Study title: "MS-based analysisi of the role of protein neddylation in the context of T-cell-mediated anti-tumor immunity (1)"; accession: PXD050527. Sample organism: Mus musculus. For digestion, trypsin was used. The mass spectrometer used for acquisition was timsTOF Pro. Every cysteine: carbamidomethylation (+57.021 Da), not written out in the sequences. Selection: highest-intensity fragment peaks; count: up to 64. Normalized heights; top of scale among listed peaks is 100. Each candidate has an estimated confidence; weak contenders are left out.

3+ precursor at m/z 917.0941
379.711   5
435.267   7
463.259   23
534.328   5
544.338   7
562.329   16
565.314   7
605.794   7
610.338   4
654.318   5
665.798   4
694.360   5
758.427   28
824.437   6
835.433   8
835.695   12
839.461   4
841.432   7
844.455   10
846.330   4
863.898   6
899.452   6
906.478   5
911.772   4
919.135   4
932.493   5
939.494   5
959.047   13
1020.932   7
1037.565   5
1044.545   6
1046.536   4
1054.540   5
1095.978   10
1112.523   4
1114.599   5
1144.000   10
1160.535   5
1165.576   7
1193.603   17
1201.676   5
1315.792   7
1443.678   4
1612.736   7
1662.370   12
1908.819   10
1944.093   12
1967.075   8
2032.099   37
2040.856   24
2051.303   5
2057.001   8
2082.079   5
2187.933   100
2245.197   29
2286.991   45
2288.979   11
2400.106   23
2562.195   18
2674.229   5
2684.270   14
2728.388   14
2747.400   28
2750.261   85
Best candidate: VSYLVFDEADRM(ox)FDM(ox)GFEYQVR 0.90
Molecular formula: C123H177N29O39S2 | Theoretical neutral mass: 2748.2200 Da | Mass error: +14.7 ppm | Intensity explained: 35% | Backbone bonds with an ion: 8 of 21 | Source protein: ATP-dependent RNA helicase DDX42 (Ddx42, Q810A7) | Taxon: Mus musculus | Observed mass: 2748.260 Da
Peak assignments: a_4 = 435.267 | b_4 = 463.259 | b_5 = 562.329 | y_4 = 565.314 | y_5 = 694.360 | b_7 = 824.437 | y_6 = 841.432 | y_16²⁺ = 1020.932 | y_18²⁺ = 1144.000 | b_16 = 1908.819 | y_16 = 2040.856 | y_17 = 2187.933 | y_18 = 2286.991 | y_19 = 2400.106